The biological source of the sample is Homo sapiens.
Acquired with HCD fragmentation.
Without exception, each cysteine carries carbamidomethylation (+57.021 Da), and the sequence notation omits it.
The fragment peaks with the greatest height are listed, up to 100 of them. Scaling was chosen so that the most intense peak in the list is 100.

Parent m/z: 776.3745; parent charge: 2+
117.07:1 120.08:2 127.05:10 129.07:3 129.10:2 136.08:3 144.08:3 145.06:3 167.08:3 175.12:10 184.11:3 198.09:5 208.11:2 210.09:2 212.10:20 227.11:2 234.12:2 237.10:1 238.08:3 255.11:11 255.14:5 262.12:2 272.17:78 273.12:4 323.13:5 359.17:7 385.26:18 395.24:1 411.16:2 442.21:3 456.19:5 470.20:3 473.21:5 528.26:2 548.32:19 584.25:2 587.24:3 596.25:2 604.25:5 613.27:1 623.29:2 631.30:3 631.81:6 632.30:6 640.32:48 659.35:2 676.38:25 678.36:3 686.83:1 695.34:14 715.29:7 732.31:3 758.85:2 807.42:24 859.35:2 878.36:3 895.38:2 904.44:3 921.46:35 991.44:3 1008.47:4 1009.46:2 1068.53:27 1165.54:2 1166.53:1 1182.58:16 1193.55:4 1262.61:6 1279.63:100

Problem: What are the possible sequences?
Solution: GSQPNFNMQYIPR (prob. 0.99)

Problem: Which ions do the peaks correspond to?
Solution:
y1	175.12
y2	272.17
y3	385.26
y4	548.32
y5	676.38
y6	807.42
y7	921.46
y8	1068.53
y9	1182.58
y10	1279.63
y10 2+	640.32
b2	145.06
b3	273.12
y2-NH3	255.14
y5-NH3	659.35
y7-NH3	904.44
y9-NH3	1165.54
y10-NH3	1262.61
y10-NH3 2+	631.81
b2-H2O	127.05
b3-H2O	255.11
b6-H2O	613.27
b8-NH3	859.35
a2	117.07
PN-CO internal	184.11
PN internal	212.10
NF-CO internal	234.12
NF internal	262.12
PNF internal	359.17
PNFN internal	473.21
PNFNM internal	604.25
imm. F	120.08
imm. Y	136.08